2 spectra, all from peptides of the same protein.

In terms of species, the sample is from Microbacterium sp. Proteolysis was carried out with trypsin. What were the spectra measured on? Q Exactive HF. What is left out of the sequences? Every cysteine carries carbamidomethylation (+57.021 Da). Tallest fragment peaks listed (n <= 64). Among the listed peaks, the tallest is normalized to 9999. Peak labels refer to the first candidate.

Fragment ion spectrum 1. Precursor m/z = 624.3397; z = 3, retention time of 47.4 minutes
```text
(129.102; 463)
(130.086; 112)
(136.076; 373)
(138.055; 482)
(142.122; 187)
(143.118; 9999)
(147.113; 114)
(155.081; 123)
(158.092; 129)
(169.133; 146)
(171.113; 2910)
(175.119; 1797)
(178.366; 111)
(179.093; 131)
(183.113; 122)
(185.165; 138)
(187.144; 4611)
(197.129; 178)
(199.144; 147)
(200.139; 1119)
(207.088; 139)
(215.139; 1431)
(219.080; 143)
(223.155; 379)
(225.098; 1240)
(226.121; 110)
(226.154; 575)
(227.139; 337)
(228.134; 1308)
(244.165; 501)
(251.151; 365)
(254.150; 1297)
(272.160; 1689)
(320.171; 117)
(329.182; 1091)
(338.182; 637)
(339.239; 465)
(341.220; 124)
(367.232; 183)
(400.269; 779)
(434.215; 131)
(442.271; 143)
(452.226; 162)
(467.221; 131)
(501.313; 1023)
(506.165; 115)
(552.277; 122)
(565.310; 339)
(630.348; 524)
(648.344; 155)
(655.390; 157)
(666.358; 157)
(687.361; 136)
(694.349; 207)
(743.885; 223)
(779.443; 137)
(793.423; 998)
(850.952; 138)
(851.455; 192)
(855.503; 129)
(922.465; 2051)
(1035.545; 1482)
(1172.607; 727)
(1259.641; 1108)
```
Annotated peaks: 175.119 is y1 +R, 400.269 is y3 +PK, 501.313 is y4 +T, 793.423 is y6 +YE, 922.465 is y7 +E, 1035.545 is y8 +I, 1172.607 is y9 +H, 1259.641 is y10 +S, 743.885 is y12++ +NI, 850.952 is y14++ +TI, 171.113 is b2 +GI, 272.160 is b3 +T, 158.092 is y1-NH3, 254.150 is b3-H2O, 367.232 is b4-H2O, 143.118 is a2, 244.165 is a3, 187.144 is int(IT-CO), 197.129 is int(IT-H2O), 200.139 is int(IN-CO), 207.088 is int(SH-H2O), 215.139 is int(IT), 223.155 is int(HI-CO), 225.098 is int(SH), 226.154 is int(PK), 228.134 is int(IN), 251.151 is int(HI), 320.171 is int(ISH-H2O), 329.182 is int(TIN), 338.182 is int(ISH), 341.220 is int(INI), 452.226 is int(NISH), 136.076 is Imm-Y, 851.455 is y14++ M+1
Likeliest peptide: GITINISHIEYETPKR
Estimated probability: 0.99

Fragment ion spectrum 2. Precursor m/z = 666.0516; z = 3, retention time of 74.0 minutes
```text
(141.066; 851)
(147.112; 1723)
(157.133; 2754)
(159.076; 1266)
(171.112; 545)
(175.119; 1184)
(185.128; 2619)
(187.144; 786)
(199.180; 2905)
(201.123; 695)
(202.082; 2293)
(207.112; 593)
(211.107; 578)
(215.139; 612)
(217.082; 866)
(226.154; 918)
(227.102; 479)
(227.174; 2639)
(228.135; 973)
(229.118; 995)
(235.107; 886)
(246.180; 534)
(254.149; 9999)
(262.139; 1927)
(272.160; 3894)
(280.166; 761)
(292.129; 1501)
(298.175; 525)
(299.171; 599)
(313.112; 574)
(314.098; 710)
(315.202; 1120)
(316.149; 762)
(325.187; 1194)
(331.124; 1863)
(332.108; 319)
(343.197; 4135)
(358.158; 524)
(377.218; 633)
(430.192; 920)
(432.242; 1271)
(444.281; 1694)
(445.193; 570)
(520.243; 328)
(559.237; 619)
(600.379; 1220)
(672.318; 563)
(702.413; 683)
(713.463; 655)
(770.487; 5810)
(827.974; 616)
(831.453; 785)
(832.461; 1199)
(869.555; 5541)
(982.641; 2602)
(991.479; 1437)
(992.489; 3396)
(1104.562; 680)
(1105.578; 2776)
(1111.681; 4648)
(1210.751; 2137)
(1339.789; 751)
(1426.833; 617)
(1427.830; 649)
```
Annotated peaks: 147.112 is y1 +K, 246.180 is y2 +V, 444.281 is y4 +PT, 600.379 is y5 +R, 713.463 is y6 +L, 770.487 is y7 +G, 869.555 is y8 +V, 982.641 is y9 +I, 1111.681 is y10 +E, 1210.751 is y11 +V, 1339.789 is y12 +E, 1426.833 is y13 +S, 159.076 is b2 +GT, 272.160 is b3 +L, 343.197 is b4 +A, 141.066 is b2-H2O, 254.149 is b3-H2O, 325.187 is b4-H2O, 315.202 is a4, 157.133 is int(LA-CO), 171.112 is int(GL), 185.128 is int(LA), 187.144 is int(TL-CO), 201.123 is int(TV), 202.082 is int(NS), 211.107 is int(EV-H2O), 215.139 is int(TL), 217.082 is int(SE), 228.135 is int(IN), 229.118 is int(EV), 280.166 is int(PTV-H2O), 298.175 is int(PTV), 299.171 is int(AIN), 313.112 is int(NSE-H2O), 316.149 is int(SEV), 331.124 is int(NSE), 358.158 is int(EVE), 430.192 is int(NSEV), 445.193 is int(SEVE), 1427.830 is y13 M+1
Likeliest peptide: GTLAINSEVEIVGLRPTVK
Estimated probability: 0.99

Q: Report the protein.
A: Elongation factor Tu (tuf, A0ACD4B3X4, Microbacterium maritypicum).

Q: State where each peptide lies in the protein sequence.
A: GITINISHIEYETPKR (63-78), GTLAINSEVEIVGLRPTVK (237-255).

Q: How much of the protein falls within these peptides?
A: 35 of its 396 residues (9%).